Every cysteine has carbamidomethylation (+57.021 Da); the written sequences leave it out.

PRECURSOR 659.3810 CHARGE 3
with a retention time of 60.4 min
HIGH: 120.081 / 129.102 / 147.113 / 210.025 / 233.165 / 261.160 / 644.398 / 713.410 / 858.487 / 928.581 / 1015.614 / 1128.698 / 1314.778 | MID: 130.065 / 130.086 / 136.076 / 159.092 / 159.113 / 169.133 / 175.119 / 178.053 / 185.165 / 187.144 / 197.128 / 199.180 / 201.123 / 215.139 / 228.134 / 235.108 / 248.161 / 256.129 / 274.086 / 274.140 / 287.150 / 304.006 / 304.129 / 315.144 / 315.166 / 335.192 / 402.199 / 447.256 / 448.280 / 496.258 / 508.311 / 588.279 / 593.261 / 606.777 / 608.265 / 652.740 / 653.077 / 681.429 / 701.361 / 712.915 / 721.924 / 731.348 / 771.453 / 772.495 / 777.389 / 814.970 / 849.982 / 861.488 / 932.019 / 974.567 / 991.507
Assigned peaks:
120.08  imm(F)
129.10  y1-H2O
130.09  y1-NH3
147.11  y1
169.13  int. PV-CO
197.13  int. PV
201.12  int. LS
228.13  int. VQ
233.17  a2
235.11  int. FS
248.16  y2
256.13  int. SSV-H2O
261.16  b2
274.14  int. SSV
287.15  int. QW-CO
315.14  int. QW
315.17  int. SVQ
335.19  y3
402.20  int. SSVQ
448.28  y4
508.31  y10²⁺
644.40  y6
712.92  y13-H2O²⁺
713.41  y13-NH3²⁺
721.92  y13²⁺
771.45  y14²⁺
772.50  y7
814.97  y15²⁺
849.98  y16-NH3²⁺
858.49  y16²⁺
928.58  y9
932.02  y17²⁺
1015.61  y10
1128.70  y11
1314.78  y12
Assignment: IFSSVQWLSGVKPVLSTK [0.99]
Calculated mass: 1975.1142 Da | Precursor mass error: +3.5 ppm | Intensity explained: 72% | From protein: (E3-independent) E2 ubiquitin-conjugating enzyme (UBE2O, Q9C0C9) | Neutral mass: 1975.121 Da

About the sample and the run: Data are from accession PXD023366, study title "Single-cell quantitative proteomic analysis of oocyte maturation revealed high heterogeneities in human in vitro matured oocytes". Origin (species): Homo sapiens. Recorded for this sample: material: oocyte (single cell); time: germinal vesicle stage; treatment: none (immature). For digestion, trypsin was used. Acquired on Q Exactive HF with HCD.